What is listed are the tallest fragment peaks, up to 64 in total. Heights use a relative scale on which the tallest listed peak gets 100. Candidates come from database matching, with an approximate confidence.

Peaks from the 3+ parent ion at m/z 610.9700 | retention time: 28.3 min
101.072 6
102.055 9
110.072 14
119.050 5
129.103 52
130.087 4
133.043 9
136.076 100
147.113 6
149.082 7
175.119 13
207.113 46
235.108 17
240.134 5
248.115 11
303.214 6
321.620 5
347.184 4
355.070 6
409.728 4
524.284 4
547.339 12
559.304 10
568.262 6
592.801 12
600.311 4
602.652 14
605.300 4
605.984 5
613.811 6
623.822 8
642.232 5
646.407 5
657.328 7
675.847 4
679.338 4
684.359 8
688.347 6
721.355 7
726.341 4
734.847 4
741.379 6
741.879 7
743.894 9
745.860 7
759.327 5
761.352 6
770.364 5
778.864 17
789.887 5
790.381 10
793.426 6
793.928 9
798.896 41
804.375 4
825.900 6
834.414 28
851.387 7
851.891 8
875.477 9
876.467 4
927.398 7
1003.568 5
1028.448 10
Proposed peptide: YAN[Deamidated]NSNYKNDVMIRK
Posterior probability: 60%
Lower-ranked matches: YANN[Deamidated]SNYKNDVMIRK (30%)
Localization is not certain.
Explained peaks, taking the likeliest candidate:
101.072 6 ?
102.055 9 ?
110.072 14 ?
119.050 5 ?
129.103 52 y1-H2O
130.087 4 y1-NH3
133.043 9 ?
136.076 100 immonium Y
147.113 6 y1
149.082 7 ?
175.119 13 ?
207.113 46 a2
235.108 17 b2
240.134 5 ?
248.115 11 ?
303.214 6 y2
321.620 5 ?
347.184 4 ?
355.070 6 ?
409.728 4 ?
524.284 4 ?
547.339 12 y4
559.304 10 ?
568.262 6 ?
592.801 12 ?
600.311 4 ?
602.652 14 ?
605.300 4 ?
605.984 5 ?
613.811 6 ?
623.822 8 ?
642.232 5 ?
646.407 5 y5
657.328 7 ?
675.847 4 y11-NH3(2+)
679.338 4 ?
684.359 8 y11(2+)
688.347 6 ?
721.355 7 ?
726.341 4 ?
734.847 4 ?
741.379 6 y12(2+)
741.879 7 y12(2+) M+1
743.894 9 ?
745.860 7 ?
759.327 5 ?
761.352 6 ?
770.364 5 ?
778.864 17 ?
789.887 5 y13-H2O(2+)
790.381 10 y13-NH3(2+)
793.426 6 ?
793.928 9 ?
798.896 41 y13(2+)
804.375 4 ?
825.900 6 y14-NH3(2+)
834.414 28 y14(2+)
851.387 7 ?
851.891 8 ?
875.477 9 y7
876.467 4 ?
927.398 7 ?
1003.568 5 y8
1028.448 10 ?

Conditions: The biological source of the sample is Homo sapiens. The protein sample was treated with trypsin for digestion. Precursor fragmentation: HCD.